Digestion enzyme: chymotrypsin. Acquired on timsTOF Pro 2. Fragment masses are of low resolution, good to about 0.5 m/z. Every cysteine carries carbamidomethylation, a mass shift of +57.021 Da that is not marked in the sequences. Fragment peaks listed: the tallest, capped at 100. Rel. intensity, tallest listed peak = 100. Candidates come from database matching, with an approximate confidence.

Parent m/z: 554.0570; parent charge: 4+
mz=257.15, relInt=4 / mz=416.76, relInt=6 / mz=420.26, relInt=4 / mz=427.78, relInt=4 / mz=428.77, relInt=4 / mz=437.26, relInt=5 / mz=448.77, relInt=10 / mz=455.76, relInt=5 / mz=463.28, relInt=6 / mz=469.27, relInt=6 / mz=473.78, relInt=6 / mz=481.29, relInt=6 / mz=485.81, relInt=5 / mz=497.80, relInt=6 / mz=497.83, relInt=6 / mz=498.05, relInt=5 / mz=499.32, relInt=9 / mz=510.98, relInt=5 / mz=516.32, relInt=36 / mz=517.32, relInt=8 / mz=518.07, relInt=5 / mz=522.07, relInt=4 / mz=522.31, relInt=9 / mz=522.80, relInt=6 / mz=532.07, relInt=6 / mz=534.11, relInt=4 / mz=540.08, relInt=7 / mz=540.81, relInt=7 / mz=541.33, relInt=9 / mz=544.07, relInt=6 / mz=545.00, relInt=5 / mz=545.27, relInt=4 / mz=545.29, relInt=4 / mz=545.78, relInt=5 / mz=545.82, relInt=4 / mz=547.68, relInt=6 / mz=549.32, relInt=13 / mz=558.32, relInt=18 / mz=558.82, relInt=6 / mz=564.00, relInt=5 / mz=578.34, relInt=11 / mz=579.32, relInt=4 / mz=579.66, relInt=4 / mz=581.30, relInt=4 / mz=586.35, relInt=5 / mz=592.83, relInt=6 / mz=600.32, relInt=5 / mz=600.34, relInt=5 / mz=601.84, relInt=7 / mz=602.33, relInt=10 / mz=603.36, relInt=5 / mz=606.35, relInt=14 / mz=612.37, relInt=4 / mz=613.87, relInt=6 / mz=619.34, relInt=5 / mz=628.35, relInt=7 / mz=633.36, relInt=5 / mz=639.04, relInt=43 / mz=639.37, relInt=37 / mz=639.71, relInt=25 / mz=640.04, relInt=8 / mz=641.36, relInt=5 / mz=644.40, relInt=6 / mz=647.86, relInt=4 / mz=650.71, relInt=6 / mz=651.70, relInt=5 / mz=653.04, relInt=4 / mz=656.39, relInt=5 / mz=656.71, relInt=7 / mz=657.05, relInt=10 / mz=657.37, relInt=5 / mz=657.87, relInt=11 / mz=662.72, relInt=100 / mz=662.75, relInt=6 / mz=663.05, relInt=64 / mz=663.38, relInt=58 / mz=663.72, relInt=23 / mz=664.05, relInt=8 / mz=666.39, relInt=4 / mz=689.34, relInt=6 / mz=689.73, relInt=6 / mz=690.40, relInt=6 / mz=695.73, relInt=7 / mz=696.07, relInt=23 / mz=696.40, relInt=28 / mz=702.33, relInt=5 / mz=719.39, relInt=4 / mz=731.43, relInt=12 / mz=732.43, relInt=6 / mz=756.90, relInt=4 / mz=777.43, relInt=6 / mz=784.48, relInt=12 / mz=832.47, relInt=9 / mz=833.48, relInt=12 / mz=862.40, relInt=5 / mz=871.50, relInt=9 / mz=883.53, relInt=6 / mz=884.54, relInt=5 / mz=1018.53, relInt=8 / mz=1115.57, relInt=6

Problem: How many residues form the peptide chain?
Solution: 21 residues.

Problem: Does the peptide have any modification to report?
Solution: Nope.

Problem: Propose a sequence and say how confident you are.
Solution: GAVAVERVTKSPGETSKPRPF (prob. 99%)

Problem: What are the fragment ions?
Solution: y4-NH3+ or a6+ = 499.32, y4+ = 516.32, y4+ isotope = 517.32, y10++ = 558.32, y16+++ = 606.35, y17+++ = 639.04, y5+ = 644.40, y18+++ = 662.72, y19+++ = 696.07, y6+ = 731.43, y6+ isotope = 732.43, y7+ = 832.47, b9+ = 883.53, y9+ = 1018.53, y10+ = 1115.57

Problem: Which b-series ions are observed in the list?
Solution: b9.

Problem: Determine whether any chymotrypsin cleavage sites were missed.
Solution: None were missed.

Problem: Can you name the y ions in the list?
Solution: y4, y5, y6, y7, y9, y10, y16, y17, y18 and y19.